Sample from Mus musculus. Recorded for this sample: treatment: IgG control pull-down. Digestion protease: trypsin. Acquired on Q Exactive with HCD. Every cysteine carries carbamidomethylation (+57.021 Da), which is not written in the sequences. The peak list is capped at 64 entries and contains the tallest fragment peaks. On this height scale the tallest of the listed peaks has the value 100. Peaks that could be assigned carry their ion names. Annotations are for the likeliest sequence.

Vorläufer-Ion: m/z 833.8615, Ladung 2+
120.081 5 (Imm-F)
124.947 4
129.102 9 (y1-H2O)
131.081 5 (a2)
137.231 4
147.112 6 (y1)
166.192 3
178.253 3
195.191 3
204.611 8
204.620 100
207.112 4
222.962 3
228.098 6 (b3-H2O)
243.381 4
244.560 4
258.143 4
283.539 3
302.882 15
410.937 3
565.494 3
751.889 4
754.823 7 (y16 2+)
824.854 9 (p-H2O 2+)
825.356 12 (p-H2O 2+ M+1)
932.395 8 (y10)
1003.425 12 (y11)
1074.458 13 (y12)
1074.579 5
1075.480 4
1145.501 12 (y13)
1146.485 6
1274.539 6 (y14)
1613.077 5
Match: GTSFEAAATSGGSASSEK with a sodium ion in place of a proton (+21.982 Da) (unlocalised), probability 40%; else other, probability 60%
Measured neutral mass: 1665.708 Da